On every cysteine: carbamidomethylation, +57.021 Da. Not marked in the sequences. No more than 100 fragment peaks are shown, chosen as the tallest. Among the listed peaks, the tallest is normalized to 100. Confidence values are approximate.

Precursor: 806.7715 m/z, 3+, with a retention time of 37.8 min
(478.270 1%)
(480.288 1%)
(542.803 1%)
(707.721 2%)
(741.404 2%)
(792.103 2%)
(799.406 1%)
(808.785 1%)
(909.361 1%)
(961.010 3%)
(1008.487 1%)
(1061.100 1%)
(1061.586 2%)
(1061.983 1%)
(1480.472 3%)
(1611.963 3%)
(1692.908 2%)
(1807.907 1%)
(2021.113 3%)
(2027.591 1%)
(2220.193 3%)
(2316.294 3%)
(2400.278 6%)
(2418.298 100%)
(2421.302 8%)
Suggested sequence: TPVTVIDKEVTWDKTQVIMSK (probable, 90%)
Modifications: none
Monoisotopic mass: 2417.2876 Da
Error: +2.1 ppm
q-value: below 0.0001
Precursor neutral mass: 2417.293 Da
Peak annotations:
478.270  y4
1692.908  y14
1807.907  y15
961.010  y16++
2220.193  y19
480.288  b5-H2O
2418.298  prec

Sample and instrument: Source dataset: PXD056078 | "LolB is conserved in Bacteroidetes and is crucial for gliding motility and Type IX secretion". Material from Flavobacterium johnsoniae was analysed. Membranes pelleted by ultracentrifugation, inner membrane solubilized with N-lauroylsarcosine; FASP trypsin digestion; nanoElute2 60 min gradient, C18 25 cm column; timsTOF Pro PASEF; PEAKS label-free quantification. enzyme=trypsin. Data acquired on timsTOF Pro.